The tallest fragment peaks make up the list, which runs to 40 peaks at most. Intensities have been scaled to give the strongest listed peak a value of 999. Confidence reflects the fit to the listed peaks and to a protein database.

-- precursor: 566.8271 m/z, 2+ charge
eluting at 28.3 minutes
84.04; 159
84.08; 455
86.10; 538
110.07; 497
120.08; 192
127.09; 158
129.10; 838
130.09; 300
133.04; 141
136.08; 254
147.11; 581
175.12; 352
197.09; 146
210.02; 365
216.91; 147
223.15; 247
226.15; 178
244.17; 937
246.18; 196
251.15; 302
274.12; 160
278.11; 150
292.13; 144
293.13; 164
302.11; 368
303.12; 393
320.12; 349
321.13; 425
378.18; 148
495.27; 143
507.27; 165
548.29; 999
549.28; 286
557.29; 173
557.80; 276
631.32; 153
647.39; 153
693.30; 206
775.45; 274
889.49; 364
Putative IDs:
1. RITYLQNPK (very high)
Chemical formula: C51H85N15O14; Monoisotopic mass: 1131.6400 Da; Matched intensity: 40%; Bond coverage: 4 of 8; Protein: Alpha-(1,6)-fucosyltransferase (Fut8, Q9WTS2); Observed mass: 1131.640 Da; Residues whose order the peaks leave open: R1-L5
Explained peaks: y(2) = 244.17 | y(1)-H2O = 129.10 | y(1) = 147.11 | imm. L/I = 86.10 | imm. K-NH3 = 84.08 | b(7) = 889.49 | y(1)-NH3 = 130.09 | b(6) = 775.45 | imm. Y = 136.08 | y(2)-H2O = 226.15 | imm. Q-NH3 = 84.04 | b(5) = 647.39

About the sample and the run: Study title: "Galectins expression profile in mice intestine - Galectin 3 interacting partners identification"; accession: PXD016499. The biological material was derived from Mus musculus. Conditions of this sample: strain: C57BL/6; material: jejunum enterocytes. Proteins were proteolysed with trypsin. Acquired with HCD fragmentation.